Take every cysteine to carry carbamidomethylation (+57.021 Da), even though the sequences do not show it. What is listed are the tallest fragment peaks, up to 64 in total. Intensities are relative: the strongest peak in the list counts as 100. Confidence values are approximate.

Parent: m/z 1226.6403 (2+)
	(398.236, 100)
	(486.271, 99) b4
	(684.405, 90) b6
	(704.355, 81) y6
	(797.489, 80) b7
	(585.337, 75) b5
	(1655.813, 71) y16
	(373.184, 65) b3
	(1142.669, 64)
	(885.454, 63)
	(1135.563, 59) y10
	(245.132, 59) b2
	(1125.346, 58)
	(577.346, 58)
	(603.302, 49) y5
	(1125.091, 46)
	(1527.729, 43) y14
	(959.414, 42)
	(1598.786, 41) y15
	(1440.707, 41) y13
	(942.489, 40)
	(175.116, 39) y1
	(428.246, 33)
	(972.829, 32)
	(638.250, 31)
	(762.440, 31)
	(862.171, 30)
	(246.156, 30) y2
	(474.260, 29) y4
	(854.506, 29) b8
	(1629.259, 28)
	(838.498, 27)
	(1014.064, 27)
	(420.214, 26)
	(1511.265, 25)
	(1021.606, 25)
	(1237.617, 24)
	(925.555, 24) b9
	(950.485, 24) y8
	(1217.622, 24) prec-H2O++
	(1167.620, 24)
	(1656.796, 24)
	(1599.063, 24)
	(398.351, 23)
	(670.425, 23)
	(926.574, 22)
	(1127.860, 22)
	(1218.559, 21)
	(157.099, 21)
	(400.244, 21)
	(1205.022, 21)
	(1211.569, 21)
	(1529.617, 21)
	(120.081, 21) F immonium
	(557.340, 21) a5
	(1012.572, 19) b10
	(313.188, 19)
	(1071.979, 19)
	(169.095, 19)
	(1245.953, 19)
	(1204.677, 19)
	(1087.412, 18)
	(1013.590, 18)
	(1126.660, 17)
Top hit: PFQLVVLGASGFTGQFVTEEVAR
Assignment confidence: confident
Modified residues: none; Monoisotopic mass: 2451.2798 Da; Mass error: -5.6 ppm; Source protein: Saccharopine dehydrogenase-like oxidoreductase (SCCPDH, F6VHF2); Position in protein: 142-164; Protein's organism: Equus caballus; Order not fixed by the main ion series: P1-F2, G11-T13, G14-Q15, F16-V17, E20-V21

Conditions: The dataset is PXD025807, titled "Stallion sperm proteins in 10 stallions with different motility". The sample under study is from Equus caballus. The sample: material: spermatozoa; method: reversed-phase UHPLC, positive ESI, Q-TOF, auto MS/MS, label-free. Peptides were produced with trypsin as the protease. Tandem mass spectra were obtained by CID.